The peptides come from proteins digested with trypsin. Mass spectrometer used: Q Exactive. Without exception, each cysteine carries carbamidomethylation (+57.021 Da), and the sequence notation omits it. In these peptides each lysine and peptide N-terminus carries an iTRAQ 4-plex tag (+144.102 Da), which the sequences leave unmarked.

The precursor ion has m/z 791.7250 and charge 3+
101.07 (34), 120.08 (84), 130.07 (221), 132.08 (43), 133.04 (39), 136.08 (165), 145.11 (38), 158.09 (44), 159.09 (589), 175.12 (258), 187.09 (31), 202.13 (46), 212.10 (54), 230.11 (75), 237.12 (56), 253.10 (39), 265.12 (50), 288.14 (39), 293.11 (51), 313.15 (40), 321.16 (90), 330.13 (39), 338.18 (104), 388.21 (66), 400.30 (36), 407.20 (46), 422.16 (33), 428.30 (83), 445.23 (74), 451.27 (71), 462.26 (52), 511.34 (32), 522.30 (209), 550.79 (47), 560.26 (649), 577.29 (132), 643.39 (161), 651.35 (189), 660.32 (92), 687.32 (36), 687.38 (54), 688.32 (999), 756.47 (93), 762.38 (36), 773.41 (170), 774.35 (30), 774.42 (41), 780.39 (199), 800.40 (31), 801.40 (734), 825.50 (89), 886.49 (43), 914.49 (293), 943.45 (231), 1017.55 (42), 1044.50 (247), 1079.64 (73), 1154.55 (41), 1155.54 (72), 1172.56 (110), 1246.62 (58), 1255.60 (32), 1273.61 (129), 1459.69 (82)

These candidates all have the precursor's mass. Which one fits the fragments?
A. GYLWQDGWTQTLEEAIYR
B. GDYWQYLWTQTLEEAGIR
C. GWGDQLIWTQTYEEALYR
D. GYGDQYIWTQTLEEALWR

Option C: GWGDQLIWTQTYEEALYR. Per candidate, the matched b and y ions number 7 for A, 2 for B, 18 for C and 5 for D.

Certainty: 99%
What each peak is: y1 at 175.12, y2 at 338.18, y3 at 451.27, y4 at 522.30, y5 at 651.35, y6 at 780.39, y7 at 943.45, y8 at 1044.50, y9 at 1172.56, y10 at 1273.61, y11 at 1459.69, b1 at 202.13, b2 at 388.21, b3 at 445.23, b4 at 560.26, b5 at 688.32, b6 at 801.40, b7 at 914.49, y1-NH3 at 158.09, y2-NH3 at 321.16, y6-H2O at 762.38, y9-H2O at 1154.55, y9-NH3 at 1155.54, y10-H2O at 1255.60, a5 at 660.32, a6 at 773.41, a7 at 886.49, internal TQ-H2O at 212.10, internal TQ at 230.11, internal TY-CO at 237.12, internal TY at 265.12, internal WT at 288.14, internal YE at 293.11, internal EEA at 330.13, internal YEE at 422.16, Imm-Q at 101.07, Imm-Y at 136.08, Imm-W at 159.09, whole tag at 145.11